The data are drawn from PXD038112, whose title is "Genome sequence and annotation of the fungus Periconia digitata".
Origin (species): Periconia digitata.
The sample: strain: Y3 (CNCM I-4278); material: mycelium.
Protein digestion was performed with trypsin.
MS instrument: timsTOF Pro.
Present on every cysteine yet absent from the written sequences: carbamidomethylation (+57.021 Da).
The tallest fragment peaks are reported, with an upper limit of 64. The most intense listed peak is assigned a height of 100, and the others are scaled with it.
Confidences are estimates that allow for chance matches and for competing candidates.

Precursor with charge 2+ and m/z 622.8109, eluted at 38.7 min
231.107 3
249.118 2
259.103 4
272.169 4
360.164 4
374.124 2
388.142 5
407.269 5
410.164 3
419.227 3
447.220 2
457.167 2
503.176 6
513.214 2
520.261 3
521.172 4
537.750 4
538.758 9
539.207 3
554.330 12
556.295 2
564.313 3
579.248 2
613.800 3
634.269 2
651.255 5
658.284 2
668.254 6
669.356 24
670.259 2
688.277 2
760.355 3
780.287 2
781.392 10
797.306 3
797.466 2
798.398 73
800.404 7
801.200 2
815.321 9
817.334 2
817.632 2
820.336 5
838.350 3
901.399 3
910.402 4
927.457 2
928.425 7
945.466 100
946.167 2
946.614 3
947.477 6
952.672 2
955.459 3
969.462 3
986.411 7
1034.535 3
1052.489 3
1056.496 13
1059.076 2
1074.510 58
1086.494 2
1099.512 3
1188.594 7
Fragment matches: 419.227 (a4), 447.220 (b4), 539.207 (int. FEDF), 554.330 (y4), 613.800 (p-H2O++), 669.356 (y5), 798.398 (y6), 838.350 (b7), 927.457 (y7-H2O), 945.466 (y7), 1056.496 (y8-H2O), 1074.510 (y8)
Peptide call: GLEFEDFFIK (prob. 0.99)
Mods: none; Molecular formula: C61H85N11O17; Theoretical neutral mass: 1243.6125 Da; Explained intensity: 60%; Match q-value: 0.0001; Protein's organism: Periconia digitata; Order not shown by the fragments: G1-L2, F8-K10